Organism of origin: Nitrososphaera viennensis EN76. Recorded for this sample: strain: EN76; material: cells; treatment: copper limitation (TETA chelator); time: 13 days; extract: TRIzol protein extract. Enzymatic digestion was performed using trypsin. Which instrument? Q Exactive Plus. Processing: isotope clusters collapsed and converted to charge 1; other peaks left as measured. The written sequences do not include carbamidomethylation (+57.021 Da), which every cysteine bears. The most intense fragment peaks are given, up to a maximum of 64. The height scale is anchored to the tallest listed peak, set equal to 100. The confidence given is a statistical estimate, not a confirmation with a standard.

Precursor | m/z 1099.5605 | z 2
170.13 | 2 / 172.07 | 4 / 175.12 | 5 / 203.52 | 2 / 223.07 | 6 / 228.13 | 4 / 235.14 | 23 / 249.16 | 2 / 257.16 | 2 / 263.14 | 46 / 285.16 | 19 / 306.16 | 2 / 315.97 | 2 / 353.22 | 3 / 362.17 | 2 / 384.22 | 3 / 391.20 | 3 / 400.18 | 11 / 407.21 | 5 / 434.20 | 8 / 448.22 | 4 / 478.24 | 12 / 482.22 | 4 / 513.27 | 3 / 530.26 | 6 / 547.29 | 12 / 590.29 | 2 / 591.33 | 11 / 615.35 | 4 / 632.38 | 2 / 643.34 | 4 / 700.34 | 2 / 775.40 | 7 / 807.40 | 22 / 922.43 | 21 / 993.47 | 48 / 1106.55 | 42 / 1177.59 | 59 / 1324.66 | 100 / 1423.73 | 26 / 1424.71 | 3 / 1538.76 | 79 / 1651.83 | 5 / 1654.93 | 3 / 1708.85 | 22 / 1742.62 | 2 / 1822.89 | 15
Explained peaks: 175.12 is y1+; 306.16 is y2+; 407.21 is y3+; 478.24 is y4+; 591.33 is y5+; 807.40 is y7+; 922.43 is y8+; 993.47 is y9+; 1106.55 is y10+; 1177.59 is y11+; 1324.66 is y12+; 1423.73 is y13+; 1538.76 is y14+; 1651.83 is y15+; 1708.85 is y16+; 1822.89 is y17+; 263.14 is b2+; 547.29 is b5+; 775.40 is b7+; 530.26 is b5-NH3+; 643.34 is b6-NH3+; 235.14 is a2+; 172.07 is int(NG); 228.13 is int(IN); 285.16 is int(ING); 391.20 is int(YIN); 400.18 is int(NGID); 448.22 is int(YING)
Assignment: VYINGIDVFALADSEIATMR [high, 99%]
Mods: none
Molecular formula: C98H156N24O31S
Calculated mass: 2197.1089 Da
Error: -1.1 ppm
Bond coverage: 17 of 19
Protein: ABC efflux transporter, ATP-binding protein (NVIE_028580, A0A060HVQ3)
Residues: 83-102
Protein's organism: Nitrososphaera viennensis
Neutral mass: 2197.106 Da
Order not shown by the fragments: V1-Y2, S14-E15